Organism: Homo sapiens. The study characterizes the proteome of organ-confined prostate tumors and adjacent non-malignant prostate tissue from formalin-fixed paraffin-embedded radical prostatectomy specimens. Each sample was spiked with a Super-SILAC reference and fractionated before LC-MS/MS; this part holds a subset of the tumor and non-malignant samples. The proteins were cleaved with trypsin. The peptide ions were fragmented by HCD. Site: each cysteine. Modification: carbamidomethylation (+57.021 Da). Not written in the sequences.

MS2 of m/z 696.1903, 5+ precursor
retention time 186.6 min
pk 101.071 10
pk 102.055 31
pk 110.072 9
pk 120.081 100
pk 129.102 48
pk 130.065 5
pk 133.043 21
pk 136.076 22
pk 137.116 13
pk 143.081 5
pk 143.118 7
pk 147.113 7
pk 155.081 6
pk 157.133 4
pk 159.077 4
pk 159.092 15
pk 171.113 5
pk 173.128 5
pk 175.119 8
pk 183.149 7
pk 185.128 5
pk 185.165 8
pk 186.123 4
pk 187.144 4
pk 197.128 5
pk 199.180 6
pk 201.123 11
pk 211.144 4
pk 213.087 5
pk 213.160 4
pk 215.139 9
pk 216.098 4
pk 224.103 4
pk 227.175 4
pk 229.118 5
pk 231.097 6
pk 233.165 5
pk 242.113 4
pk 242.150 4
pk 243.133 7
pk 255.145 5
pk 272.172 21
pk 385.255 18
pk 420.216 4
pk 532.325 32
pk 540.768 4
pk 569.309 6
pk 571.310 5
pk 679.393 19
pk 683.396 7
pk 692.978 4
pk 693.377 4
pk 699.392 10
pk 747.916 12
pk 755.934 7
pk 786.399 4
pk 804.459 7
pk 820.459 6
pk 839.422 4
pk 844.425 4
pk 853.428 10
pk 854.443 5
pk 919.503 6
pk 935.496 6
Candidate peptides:
#1 KVIDDTNITRLQLETEIEALKEELLFM(ox)KK: 90%
Calculated mass: 3475.8848 Da
Mass error: +8.7 ppm
Explained intensity: 42%
Bond coverage: 10 of 28
Source protein: Keratin, type I cytoskeletal 18 (KRT18, P05783)
Species: Homo sapiens
Observed mass: 3475.915 Da
Residues the ladder does not order: K1-D5, T6-N7, I8-Q12, T15-E16, A19-L25, F26-K28
Interpreted peaks:
pk 101.071 10 (imm(Q))
pk 102.055 31 (imm(E))
pk 110.072 9 (unassigned)
pk 120.081 100 (imm(F))
pk 129.102 48 (y1-H2O+)
pk 130.065 5 (unassigned)
pk 133.043 21 (unassigned)
pk 136.076 22 (unassigned)
pk 137.116 13 (unassigned)
pk 143.081 5 (unassigned)
pk 143.118 7 (unassigned)
pk 147.113 7 (y1+)
pk 155.081 6 (unassigned)
pk 157.133 4 (unassigned)
pk 159.077 4 (unassigned)
pk 159.092 15 (unassigned)
pk 171.113 5 (unassigned)
pk 173.128 5 (unassigned)
pk 175.119 8 (unassigned)
pk 183.149 7 (unassigned)
pk 185.128 5 (unassigned)
pk 185.165 8 (unassigned)
pk 186.123 4 (unassigned)
pk 187.144 4 (unassigned)
pk 197.128 5 (unassigned)
pk 199.180 6 (unassigned)
pk 201.123 11 (unassigned)
pk 211.144 4 (b2-NH3+)
pk 213.087 5 (unassigned)
pk 213.160 4 (unassigned)
pk 215.139 9 (unassigned)
pk 216.098 4 (unassigned)
pk 224.103 4 (unassigned)
pk 227.175 4 (unassigned)
pk 229.118 5 (unassigned)
pk 231.097 6 (unassigned)
pk 233.165 5 (unassigned)
pk 242.113 4 (unassigned)
pk 242.150 4 (unassigned)
pk 243.133 7 (unassigned)
pk 255.145 5 (unassigned)
pk 272.172 21 (unassigned)
pk 385.255 18 (unassigned)
pk 420.216 4 (unassigned)
pk 532.325 32 (unassigned)
pk 540.768 4 (unassigned)
pk 569.309 6 (y4+)
pk 571.310 5 (b5+)
pk 679.393 19 (unassigned)
pk 683.396 7 (y11++)
pk 692.978 4 (unassigned)
pk 693.377 4 (unassigned)
pk 699.392 10 (b12++)
pk 747.916 12 (y12++)
pk 755.934 7 (b13++)
pk 786.399 4 (b7+)
pk 804.459 7 (y13++)
pk 820.459 6 (b14++)
pk 839.422 4 (unassigned)
pk 844.425 4 (unassigned)
pk 853.428 10 (unassigned)
pk 854.443 5 (unassigned)
pk 919.503 6 (y15++)
pk 935.496 6 (b16++)